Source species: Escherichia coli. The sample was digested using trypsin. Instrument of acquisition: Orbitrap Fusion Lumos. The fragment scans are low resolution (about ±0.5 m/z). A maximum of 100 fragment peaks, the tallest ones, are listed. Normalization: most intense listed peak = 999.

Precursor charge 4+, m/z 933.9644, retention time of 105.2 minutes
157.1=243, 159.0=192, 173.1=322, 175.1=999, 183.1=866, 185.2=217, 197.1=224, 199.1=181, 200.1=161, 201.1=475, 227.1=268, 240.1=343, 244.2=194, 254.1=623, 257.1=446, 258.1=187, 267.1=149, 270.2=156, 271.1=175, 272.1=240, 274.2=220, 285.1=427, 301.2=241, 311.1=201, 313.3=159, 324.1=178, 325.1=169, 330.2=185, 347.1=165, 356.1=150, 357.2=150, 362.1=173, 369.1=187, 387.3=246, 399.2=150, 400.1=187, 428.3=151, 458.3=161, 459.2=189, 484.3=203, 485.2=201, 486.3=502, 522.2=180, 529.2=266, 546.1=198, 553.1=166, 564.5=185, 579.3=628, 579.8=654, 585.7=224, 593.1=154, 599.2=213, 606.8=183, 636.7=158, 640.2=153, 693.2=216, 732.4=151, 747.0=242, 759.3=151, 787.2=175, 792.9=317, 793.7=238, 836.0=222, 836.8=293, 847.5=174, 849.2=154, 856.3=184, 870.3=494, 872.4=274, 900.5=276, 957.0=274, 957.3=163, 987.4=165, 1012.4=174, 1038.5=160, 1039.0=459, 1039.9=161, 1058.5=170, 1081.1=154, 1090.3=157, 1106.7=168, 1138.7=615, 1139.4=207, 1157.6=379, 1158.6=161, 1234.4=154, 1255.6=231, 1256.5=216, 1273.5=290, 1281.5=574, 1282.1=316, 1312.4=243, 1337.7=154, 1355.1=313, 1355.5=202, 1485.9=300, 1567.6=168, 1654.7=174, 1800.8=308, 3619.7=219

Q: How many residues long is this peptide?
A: A total of 33 residues.

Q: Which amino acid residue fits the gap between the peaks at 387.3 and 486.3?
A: Difference 99.0, in line with valine (V) (residue mass 99.1).

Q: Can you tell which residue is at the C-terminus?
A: Arginine, symbol R.

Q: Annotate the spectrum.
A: {"175.1": "y1", "274.2": "y2", "387.3": "y3", "486.3": "y4", "872.4": "y7", "1157.6": "y9", "579.8": "y9++", "636.7": "y10++", "792.9": "y13++", "836.0": "y14++", "900.5": "y15++", "957.0": "y16++", "1039.0": "y17++", "1138.7": "y19++", "1281.5": "y22++", "1355.1": "y23++", "3619.7": "y32", "201.1": "b2", "272.1": "b3", "157.1": "y1-H2O", "257.1": "y2-NH3", "369.1": "y3-H2O", "1255.6": "y10-NH3", "183.1": "b2-H2O", "254.1": "b3-H2O", "870.3": "b9-NH3", "173.1": "a2", "244.2": "a3", "1158.6": "y9 M+1", "1256.5": "y10-NH3 M+1"}

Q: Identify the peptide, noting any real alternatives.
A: ISALSDNGEHFSAKAEYLESPTIDEREQEVLVR
Chance of being right: 99%

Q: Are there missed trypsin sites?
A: 2 (after K14 and R26).